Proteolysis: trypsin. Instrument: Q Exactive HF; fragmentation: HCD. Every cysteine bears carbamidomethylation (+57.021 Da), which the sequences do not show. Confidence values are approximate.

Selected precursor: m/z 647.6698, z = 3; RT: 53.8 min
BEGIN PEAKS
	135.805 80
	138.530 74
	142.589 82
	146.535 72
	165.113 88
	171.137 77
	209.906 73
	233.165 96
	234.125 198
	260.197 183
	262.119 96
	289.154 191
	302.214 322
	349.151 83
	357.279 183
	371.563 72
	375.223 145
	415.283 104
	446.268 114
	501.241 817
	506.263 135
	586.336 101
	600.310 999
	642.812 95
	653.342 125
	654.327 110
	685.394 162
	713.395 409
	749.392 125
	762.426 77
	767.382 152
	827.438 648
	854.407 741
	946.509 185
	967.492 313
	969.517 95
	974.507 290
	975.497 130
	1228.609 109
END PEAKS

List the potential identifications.
RAGTDVINFLSNFMDLK 0.99

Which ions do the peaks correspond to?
{"b6": 600.31, "b5": 501.24, "y7": 854.41, "b8": 827.44, "b7": 713.40, "y8": 967.49, "b9": 974.51, "int NF-CO": 234.13, "a9": 946.51, "y2": 260.20, "a7": 685.39, "y6": 767.38, "y3": 375.22, "y4": 506.26, "y10": 1228.61, "int NF": 262.12, "int SNF": 349.15}

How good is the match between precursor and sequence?
Calculation gives m/z 647.6681, hence an error of +2.6 ppm.

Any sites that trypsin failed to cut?
After R1; 1 in total.

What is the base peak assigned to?
The identity of the m/z 600.310 peak is b6: the first 6 residues (RAGTDV), charge 1+.

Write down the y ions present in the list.
y2, y3, y4, y6, y7, y8 and y10.